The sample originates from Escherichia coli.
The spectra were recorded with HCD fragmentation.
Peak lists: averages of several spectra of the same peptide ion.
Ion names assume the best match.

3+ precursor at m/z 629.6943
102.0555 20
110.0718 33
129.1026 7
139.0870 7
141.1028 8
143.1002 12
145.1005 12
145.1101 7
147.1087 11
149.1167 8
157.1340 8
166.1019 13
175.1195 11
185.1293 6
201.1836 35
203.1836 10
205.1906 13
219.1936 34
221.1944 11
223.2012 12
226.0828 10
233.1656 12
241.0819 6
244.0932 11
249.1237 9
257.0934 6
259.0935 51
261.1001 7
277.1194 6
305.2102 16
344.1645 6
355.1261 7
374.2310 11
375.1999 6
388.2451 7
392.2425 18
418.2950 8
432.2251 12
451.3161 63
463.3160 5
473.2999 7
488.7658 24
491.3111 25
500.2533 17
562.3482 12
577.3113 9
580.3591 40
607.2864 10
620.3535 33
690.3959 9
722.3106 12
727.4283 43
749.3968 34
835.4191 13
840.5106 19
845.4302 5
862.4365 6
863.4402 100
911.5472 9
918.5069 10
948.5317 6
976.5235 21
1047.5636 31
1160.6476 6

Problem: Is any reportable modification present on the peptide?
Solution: Reportable modification: yes; an iTRAQ 8-plex tag on the N-terminus and an iTRAQ 8-plex tag on K11.

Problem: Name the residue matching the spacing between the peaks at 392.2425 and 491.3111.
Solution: Observed difference: 99.0686. Matching residue: valine (V). Residue mass: 99.0684.

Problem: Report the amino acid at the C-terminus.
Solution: It is lysine (K).

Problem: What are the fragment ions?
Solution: 451.3161 [y1 +K[+304.2054]], 580.3591 [y2 +E], 727.4283 [y3 +F], 840.5106 [y4 +L], 911.5472 [y5 +A], 392.2425 [b1 +[+304.2054]-S], 491.3111 [b2 +V], 620.3535 [b3 +E], 749.3968 [b4 +E], 863.4402 [b5 +N], 976.5235 [b6 +L], 1047.5636 [b7 +A], 1160.6476 [b8 +L], 562.3482 [y2-H2O], 473.2999 [b2-H2O], 845.4302 [b5-H2O], 463.3160 [a2], 948.5317 [a6], 157.1340 [int(LA-CO)], 185.1293 [int(LA)], 226.0828 [int(EN-H2O)], 241.0819 [int(EE-H2O)], 244.0932 [int(EN)], 249.1237 [int(FE-CO)], 259.0935 [int(EE)], 277.1194 [int(FE)], 102.0555 [immonium E], 305.2102 [cleaved tag]

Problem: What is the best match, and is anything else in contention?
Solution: [+304.2054]-SVEENLALFEK[+304.2054] [almost certain]

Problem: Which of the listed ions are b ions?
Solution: b1, b2, b3, b4, b5, b6, b7 and b8.

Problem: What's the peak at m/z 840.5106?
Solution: m/z 840.5106 is y4: the last 4 residues (LFEK), charge 1+.

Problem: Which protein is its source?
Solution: Glutamine--tRNA ligase (glnS, P00962), residues 150 to 160.

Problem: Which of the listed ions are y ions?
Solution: y1, y2, y3, y4 and y5.